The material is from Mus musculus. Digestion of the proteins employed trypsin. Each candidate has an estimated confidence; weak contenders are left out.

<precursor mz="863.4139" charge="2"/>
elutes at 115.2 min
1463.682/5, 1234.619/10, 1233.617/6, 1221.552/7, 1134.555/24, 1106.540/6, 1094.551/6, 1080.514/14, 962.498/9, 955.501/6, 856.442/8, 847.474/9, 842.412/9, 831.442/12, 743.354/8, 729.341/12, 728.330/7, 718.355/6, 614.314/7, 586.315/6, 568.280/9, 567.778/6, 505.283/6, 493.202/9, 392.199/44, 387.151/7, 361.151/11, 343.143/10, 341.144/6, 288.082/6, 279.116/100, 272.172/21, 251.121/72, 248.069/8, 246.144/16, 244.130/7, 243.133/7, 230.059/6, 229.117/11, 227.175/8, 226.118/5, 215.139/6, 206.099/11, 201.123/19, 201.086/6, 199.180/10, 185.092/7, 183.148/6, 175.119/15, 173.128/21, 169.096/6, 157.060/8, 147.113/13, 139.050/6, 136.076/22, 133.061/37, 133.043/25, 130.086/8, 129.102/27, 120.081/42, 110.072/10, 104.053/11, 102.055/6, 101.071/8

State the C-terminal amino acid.
Asparagine, written N.

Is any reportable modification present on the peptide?
Yes, list carbamidomethylation on C12.

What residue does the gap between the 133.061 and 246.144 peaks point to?
Here the gap is 113.083, a match for leucine or isoleucine (L/I) with its residue mass of 113.084.

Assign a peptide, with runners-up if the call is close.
{"MFIIDKVDGDVC[+57.0215]SLN": "near certain, 99%"}

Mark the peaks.
104.053 imm M, 120.081 imm F, 133.043 imm C(cam), 133.061 y1, 173.128 int. SL-CO, 199.180 int. II-CO, 201.123 int. SL, 227.175 int. II, 229.117 y2-NH3, 230.059 int. C[+57.0215]S-H2O, 244.130 int. DK, 246.144 y2, 248.069 int. C[+57.0215]S, 251.121 a2, 279.116 b2, 288.082 int. DGD, 343.143 int. C[+57.0215]SL-H2O, 361.151 int. C[+57.0215]SL, 387.151 int. VDGD, 392.199 b3, 493.202 y4, 505.283 b4, 567.778 b10^2, 847.474 b7, 962.498 b8, 1134.555 b10, 1233.617 b11